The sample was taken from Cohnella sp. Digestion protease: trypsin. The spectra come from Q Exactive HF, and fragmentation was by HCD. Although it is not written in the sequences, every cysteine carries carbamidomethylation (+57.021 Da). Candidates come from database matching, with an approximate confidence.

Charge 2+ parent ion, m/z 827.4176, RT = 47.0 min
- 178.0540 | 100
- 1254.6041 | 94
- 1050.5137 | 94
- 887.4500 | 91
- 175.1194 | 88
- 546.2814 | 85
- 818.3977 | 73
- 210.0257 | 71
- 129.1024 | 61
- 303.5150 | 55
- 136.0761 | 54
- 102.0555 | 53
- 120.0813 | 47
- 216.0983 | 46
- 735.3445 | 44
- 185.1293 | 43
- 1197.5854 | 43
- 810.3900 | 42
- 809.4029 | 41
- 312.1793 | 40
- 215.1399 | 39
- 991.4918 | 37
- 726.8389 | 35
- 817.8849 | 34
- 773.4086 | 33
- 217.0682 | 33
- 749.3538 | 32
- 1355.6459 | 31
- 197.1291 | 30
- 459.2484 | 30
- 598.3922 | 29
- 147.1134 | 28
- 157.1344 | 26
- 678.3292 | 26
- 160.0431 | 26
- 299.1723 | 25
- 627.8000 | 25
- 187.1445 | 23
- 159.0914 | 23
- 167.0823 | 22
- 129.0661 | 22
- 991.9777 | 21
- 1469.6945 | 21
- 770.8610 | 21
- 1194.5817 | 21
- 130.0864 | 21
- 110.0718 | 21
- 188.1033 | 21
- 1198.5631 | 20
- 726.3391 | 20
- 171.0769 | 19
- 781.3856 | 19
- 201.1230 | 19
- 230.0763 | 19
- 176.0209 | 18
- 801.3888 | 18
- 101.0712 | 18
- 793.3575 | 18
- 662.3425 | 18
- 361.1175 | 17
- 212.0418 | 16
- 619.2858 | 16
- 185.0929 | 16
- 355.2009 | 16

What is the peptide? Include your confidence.
- LANTGFYNNLSFHR: 0.99

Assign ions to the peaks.
immonium H 110.0718 | immonium F 120.0813 | immonium Y 136.0761 | a2 157.1344 | y1 175.1194 | b2 185.1293 | int(NT-CO) 188.1033 | int(LS) 201.1230 | int(NT) 216.0983 | b3 299.1723 | y2 312.1793 | y3 459.2484 | y4 546.2814 | y10-NH3 2+ 619.2858 | y10 2+ 627.8000 | y11 2+ 678.3292 | y12-H2O 2+ 726.3391 | y12-NH3 2+ 726.8389 | y12 2+ 735.3445 | b7-H2O 749.3538 | y13 2+ 770.8610 | y6 773.4086 | parent-H2O 2+ 818.3977 | y7 887.4500 | y8 1050.5137 | y9 1197.5854 | y10 1254.6041 | y11 1355.6459 | y12 1469.6945

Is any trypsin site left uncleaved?
No.